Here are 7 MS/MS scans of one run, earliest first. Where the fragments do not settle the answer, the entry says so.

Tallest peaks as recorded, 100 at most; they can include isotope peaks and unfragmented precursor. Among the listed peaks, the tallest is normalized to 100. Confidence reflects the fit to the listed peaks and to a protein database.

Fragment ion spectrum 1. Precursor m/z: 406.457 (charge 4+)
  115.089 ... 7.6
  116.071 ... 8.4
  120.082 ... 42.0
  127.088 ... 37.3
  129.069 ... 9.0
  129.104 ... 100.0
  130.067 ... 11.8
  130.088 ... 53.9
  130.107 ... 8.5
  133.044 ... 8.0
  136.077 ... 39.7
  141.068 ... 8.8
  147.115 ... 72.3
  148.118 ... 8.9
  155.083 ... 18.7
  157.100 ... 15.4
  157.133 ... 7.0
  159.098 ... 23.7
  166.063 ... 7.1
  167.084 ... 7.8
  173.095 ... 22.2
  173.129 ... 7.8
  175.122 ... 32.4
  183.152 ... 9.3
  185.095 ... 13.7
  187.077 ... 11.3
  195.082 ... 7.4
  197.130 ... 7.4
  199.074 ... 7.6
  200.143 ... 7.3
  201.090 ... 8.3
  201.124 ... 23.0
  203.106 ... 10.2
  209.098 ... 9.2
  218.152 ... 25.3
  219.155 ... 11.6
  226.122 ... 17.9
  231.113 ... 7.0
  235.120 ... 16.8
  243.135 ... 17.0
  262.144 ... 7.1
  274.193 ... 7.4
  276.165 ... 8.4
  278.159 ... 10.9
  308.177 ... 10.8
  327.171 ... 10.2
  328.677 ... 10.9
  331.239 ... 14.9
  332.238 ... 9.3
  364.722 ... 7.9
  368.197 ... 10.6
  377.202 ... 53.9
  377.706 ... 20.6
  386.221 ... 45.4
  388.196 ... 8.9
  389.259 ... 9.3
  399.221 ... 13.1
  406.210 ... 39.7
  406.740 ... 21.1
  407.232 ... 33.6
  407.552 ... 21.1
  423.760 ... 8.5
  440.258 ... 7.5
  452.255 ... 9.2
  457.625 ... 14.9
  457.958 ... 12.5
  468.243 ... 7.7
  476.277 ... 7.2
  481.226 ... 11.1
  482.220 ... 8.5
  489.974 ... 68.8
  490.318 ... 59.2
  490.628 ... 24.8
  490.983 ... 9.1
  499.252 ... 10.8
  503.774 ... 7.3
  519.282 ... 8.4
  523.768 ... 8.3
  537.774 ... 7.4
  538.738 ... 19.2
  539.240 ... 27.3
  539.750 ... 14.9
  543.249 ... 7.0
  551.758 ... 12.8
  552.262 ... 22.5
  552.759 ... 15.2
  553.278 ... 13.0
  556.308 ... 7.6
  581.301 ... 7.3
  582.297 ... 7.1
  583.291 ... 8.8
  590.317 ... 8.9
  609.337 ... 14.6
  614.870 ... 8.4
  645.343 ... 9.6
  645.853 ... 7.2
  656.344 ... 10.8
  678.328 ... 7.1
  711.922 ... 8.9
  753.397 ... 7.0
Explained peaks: y1 at 147.115 | y2 at 262.144 | y4 at 519.282 | y5 at 656.344 | y5^2+ at 328.677 | y6 at 753.397 | y6^2+ at 377.202 | b4 at 440.258 | y1-H2O at 129.104 | y1-NH3 at 130.088 | y6-H2O^2+ at 368.197 | a2 at 183.152 | y1-H2O isotope at 130.107 | y1 isotope at 148.118 | y6^2+ isotope at 377.706
Leading candidate: LPQTWEDPHEKDK, probability 99%
Backbone bonds with an ion: 6 of 12
Peptide ends: one end was not made by the enzyme

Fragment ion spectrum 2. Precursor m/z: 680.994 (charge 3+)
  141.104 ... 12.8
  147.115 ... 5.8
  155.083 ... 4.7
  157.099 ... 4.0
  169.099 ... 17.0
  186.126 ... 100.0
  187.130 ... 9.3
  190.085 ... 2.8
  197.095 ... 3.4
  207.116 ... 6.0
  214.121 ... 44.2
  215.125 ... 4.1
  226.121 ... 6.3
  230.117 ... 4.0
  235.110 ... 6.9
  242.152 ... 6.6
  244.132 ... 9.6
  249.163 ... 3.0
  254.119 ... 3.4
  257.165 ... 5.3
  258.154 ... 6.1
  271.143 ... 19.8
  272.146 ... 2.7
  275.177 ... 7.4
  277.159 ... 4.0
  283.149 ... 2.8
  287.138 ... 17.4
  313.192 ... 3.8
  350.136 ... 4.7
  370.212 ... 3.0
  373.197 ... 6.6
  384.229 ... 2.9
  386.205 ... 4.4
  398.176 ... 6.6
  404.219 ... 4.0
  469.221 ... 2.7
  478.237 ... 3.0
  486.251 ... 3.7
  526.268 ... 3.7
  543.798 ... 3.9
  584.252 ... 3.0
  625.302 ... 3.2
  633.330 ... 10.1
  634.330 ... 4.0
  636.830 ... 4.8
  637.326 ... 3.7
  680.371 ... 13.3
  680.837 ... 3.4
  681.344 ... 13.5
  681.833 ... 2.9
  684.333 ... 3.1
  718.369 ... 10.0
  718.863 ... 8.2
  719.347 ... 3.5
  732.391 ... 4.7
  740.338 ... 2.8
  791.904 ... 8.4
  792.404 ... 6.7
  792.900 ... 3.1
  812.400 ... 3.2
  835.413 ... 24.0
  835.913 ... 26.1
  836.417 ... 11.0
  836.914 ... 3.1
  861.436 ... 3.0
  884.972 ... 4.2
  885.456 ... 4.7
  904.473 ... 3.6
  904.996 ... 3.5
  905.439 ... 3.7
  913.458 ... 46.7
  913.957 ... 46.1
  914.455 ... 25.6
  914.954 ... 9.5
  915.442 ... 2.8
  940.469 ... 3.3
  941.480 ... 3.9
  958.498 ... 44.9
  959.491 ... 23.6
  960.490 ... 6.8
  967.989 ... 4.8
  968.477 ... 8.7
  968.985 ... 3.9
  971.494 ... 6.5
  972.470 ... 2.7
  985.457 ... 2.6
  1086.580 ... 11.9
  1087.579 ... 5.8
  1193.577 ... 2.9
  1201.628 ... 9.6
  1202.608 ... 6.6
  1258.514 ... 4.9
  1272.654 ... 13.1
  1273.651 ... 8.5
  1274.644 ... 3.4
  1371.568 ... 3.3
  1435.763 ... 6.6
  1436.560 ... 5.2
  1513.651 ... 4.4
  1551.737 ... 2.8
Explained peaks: y2 at 190.085 | y3 at 287.138 | b2 at 242.152 | b3 at 313.192 | b4 at 384.229 | b9 at 985.457 | y4-H2O at 398.176
Leading candidate: LQAALDDEEAGGRPAMEPGN, probability 65%; else something unlisted, probability 35%

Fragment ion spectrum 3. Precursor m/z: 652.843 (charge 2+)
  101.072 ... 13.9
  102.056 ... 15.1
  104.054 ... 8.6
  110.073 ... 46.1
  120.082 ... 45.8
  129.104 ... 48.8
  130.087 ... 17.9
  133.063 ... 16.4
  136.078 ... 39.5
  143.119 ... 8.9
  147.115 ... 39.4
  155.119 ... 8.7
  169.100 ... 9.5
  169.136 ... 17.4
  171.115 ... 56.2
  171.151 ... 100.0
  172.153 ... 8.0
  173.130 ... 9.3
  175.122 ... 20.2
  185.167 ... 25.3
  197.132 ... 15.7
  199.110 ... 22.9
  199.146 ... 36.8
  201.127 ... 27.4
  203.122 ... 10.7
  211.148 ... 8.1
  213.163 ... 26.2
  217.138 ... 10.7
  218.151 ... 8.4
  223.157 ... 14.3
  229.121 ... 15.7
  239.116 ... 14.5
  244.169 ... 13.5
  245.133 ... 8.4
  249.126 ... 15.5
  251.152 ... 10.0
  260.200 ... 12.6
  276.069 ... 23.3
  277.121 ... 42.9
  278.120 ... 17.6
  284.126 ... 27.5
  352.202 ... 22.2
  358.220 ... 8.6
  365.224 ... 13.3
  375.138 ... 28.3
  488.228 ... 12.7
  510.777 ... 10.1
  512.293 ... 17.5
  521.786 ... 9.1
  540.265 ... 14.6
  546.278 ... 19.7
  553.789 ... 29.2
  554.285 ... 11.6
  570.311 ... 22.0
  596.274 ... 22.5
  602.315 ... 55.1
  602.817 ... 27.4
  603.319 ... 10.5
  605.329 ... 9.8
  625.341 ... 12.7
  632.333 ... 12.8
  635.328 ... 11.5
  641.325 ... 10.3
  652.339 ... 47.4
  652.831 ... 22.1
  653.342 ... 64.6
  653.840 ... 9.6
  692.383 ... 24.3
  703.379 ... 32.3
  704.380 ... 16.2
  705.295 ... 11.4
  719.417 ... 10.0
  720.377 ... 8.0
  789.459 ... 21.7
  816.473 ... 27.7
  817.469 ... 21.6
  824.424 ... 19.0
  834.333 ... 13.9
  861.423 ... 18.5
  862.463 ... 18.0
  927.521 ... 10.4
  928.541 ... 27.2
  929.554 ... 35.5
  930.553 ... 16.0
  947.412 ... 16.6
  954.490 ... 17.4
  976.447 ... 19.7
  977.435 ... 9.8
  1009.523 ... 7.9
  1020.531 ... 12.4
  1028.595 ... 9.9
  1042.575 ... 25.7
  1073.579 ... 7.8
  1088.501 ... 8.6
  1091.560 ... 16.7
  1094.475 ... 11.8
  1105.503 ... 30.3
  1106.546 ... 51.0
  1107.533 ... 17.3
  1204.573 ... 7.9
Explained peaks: y1 at 147.115 | y2 at 260.200 | y5 at 605.329 | y8 at 862.463 | y9 at 1009.523 | y10^2+ at 553.789 | y11^2+ at 602.315 | b2 at 199.110 | y1-H2O at 129.104 | y1-NH3 at 130.087 | y10-CH4SO at 1042.575 | y10-CH4SO^2+ at 521.786 | a2 at 171.115 | imm M at 104.054 | y11^2+ isotope at 602.817 | y11^2+ 2nd isotope at 603.319
Leading candidate: TPPM(+15.99)GTVMDVLK, probability 70%; else TPPMGTVM(+15.99)DVLK, probability 15%; else something unlisted, probability 15%
These differ only in where the modification sits.

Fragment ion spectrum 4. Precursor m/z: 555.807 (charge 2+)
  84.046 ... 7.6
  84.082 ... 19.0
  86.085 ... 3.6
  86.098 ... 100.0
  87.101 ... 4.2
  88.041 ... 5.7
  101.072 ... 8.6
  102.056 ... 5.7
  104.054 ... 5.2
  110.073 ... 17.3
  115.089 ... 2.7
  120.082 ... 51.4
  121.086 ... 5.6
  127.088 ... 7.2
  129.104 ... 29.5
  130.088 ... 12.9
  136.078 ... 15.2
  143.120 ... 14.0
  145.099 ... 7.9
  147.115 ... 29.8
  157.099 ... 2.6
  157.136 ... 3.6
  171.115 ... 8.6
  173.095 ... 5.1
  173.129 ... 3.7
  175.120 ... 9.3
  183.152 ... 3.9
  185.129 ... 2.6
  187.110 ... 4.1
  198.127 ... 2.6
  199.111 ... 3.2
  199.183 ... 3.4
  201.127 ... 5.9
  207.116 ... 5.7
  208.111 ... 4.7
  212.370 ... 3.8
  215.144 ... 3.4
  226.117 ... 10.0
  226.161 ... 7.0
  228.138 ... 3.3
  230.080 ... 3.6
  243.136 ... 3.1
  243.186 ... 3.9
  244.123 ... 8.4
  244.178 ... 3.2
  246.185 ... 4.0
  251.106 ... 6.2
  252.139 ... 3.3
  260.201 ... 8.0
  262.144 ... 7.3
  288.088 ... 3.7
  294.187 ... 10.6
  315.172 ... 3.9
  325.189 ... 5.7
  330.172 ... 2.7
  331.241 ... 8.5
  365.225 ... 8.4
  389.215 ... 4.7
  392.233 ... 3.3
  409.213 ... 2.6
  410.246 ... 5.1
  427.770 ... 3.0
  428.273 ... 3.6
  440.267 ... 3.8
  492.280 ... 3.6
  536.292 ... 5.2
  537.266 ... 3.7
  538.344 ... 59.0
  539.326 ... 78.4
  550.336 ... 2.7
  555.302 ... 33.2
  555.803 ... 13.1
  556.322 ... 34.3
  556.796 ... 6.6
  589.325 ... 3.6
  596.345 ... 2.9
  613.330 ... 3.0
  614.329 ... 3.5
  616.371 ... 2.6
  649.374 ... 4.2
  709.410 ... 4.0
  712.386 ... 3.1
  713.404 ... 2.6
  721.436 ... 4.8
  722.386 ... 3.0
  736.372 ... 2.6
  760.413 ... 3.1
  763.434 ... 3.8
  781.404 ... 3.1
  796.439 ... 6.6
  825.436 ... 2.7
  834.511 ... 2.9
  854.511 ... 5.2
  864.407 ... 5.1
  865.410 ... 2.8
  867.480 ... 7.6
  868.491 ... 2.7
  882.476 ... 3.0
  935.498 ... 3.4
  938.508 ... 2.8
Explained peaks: y1 at 147.115 | y3 at 389.215 | y4 at 536.292 | y5 at 649.374 | y5^2+ at 325.189 | y6 at 796.439 | y7 at 867.480 | b4 at 315.172 | b7 at 722.386 | y1-H2O at 129.104 | y1-NH3 at 130.088 | b3-H2O at 226.117 | p^2+ at 555.803 | int. GVA at 228.138 | imm Q-NH3 at 84.046 | imm K-NH3 at 84.082 | imm L/I at 86.098 | imm Q at 101.072 | imm F at 120.082 | imm L/I isotope at 87.101 | imm F isotope at 121.086 | y7 isotope at 868.491
Leading candidate: SGVAFIFNQK, probability 60%; else something unlisted, probability 40%

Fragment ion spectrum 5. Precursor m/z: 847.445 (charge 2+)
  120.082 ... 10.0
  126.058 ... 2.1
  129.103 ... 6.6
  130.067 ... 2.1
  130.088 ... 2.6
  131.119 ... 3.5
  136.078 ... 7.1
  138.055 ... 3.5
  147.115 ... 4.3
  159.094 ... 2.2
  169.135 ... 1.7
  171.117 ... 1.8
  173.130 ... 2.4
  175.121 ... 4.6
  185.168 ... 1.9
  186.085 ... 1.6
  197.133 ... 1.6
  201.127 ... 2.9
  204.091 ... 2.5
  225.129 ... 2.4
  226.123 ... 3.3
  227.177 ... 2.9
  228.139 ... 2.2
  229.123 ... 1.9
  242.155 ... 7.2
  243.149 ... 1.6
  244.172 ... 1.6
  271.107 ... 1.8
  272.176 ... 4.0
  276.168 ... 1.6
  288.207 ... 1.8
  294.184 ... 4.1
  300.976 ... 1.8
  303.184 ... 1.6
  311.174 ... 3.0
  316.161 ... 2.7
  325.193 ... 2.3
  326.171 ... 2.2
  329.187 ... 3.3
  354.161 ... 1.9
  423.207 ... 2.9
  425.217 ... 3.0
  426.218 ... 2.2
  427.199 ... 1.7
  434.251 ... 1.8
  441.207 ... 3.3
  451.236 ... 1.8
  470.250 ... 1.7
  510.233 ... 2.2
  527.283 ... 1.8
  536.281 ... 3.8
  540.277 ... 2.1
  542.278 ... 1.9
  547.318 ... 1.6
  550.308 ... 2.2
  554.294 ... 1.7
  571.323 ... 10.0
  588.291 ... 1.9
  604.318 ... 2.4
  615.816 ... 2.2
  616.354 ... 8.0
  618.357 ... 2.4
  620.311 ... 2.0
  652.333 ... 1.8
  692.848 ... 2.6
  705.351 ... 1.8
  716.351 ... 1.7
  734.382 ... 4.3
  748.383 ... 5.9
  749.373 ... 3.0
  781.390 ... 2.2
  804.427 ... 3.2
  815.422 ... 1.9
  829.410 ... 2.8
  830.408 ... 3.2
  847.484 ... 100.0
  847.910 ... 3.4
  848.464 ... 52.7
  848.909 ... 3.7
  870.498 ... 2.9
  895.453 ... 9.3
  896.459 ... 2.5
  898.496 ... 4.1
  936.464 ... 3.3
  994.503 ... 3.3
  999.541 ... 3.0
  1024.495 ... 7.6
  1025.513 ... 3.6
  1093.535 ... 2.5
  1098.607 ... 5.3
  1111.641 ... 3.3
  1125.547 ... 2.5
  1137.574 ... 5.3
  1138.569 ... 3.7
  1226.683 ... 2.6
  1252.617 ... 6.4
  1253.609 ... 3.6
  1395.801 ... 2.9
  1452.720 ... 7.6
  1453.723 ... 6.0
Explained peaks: y1 at 175.121 | y2 at 272.176 | y5 at 604.318 | y7 at 748.383 | y8 at 895.453 | y9 at 1024.495 | y10 at 1137.574 | y11 at 1252.617 | y13 at 1452.720 | b2 at 242.155 | b3 at 329.187 | b2-NH3 at 225.129 | b3-H2O at 311.174 | b5-NH3 at 540.277 | imm F at 120.082 | y8 isotope at 896.459 | y10 isotope at 1138.569 | y13 isotope at 1453.723
Leading candidate: LQSLDLEFGSGFQPR, probability 99%
Backbone bonds with an ion: 10 of 14
Peptide ends: one end was not made by the enzyme

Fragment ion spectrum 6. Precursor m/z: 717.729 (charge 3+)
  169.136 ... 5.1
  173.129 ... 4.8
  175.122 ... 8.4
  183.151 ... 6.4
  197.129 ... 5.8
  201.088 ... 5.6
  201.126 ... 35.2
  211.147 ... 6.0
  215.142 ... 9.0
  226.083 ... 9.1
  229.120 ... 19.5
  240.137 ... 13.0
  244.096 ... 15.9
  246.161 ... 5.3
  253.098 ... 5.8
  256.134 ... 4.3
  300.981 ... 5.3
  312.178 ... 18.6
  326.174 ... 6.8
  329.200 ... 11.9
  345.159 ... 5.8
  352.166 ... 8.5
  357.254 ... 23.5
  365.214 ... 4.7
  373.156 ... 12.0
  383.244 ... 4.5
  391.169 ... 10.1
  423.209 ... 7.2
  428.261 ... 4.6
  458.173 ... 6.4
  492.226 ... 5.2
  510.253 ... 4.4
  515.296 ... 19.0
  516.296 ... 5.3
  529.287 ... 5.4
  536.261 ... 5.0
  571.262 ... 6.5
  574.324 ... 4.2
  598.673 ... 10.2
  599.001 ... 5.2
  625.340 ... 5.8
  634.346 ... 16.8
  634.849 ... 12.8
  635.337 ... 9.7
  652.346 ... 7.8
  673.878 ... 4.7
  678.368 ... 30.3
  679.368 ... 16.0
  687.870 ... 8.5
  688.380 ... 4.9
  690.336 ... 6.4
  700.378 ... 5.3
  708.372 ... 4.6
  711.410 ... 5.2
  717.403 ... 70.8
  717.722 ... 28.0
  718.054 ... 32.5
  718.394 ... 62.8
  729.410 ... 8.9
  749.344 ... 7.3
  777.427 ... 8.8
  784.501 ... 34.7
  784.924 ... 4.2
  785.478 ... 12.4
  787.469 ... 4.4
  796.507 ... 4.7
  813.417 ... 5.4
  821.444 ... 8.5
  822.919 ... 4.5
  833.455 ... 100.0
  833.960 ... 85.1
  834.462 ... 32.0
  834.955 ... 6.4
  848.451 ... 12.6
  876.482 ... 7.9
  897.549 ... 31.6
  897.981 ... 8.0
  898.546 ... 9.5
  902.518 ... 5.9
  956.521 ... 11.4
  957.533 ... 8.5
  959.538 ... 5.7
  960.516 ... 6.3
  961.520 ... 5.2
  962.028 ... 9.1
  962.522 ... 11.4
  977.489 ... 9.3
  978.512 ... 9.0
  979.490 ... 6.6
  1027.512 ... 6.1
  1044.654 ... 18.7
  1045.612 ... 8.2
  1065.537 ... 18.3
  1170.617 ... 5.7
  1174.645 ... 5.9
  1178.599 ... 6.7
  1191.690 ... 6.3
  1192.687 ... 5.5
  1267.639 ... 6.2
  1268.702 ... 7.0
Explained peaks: none made
Leading candidate: not identified

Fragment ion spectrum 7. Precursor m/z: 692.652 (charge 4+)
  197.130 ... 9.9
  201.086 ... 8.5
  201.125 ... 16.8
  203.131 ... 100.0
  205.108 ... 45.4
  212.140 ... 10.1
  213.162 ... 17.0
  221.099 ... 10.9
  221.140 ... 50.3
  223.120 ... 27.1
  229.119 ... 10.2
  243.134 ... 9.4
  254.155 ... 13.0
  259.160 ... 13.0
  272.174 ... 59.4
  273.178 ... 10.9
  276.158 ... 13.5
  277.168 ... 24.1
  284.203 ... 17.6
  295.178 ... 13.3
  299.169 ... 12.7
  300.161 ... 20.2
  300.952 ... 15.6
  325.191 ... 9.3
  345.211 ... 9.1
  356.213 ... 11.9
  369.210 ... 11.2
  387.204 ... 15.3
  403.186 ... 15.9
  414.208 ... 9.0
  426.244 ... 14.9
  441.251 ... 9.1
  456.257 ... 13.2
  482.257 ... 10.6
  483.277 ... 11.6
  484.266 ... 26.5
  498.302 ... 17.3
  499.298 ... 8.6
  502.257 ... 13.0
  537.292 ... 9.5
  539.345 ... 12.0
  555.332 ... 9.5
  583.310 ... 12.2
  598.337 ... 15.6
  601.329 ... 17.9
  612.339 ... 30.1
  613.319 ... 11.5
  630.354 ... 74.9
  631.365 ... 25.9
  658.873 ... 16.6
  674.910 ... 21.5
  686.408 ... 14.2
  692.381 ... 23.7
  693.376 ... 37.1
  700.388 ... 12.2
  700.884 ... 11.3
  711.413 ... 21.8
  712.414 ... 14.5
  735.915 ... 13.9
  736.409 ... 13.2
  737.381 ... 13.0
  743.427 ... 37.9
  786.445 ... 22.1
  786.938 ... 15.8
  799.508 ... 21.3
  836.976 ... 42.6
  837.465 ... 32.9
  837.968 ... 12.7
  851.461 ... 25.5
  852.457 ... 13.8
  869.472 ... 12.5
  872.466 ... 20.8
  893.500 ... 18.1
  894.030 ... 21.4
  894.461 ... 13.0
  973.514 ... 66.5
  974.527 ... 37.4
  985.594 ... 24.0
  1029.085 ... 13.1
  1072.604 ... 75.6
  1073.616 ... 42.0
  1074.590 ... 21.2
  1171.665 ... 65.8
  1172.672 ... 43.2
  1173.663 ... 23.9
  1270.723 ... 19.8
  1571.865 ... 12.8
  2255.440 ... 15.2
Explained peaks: y2 at 276.158 | y5 at 630.354 | y6 at 743.427 | y7 at 872.466 | y8 at 973.514 | y9 at 1072.604 | y10 at 1171.665 | y11 at 1270.723 | y12^2+ at 700.388 | y13^2+ at 735.915 | y14 at 1571.865 | y14^2+ at 786.445 | y15^2+ at 836.976 | y16^2+ at 893.500 | y19^2+ at 1029.085 | b7 at 612.339 | b8 at 711.413 | b10 at 869.472 | y5-NH3 at 613.319 | b10-H2O at 851.461 | int. TTAE at 403.186 | y12^2+ isotope at 700.884 | b8 isotope at 712.414 | b10-H2O isotope at 852.457 | y9 isotope at 1073.616 | y10 isotope at 1172.672
Leading candidate: ALLDAAGVASLLTTAEVVVTEIPKEEK, probability 99%
Backbone bonds with an ion: 16 of 26
Peptide ends: one end was not made by the enzyme

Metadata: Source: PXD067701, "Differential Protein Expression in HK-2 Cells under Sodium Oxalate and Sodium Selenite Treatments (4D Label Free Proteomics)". Sample origin: Homo sapiens. The sample: strain: HK-2; material: cells; treatment: sodium oxalate. Enzyme: trypsin. Instrument and fragmentation method: Q Exactive, HCD.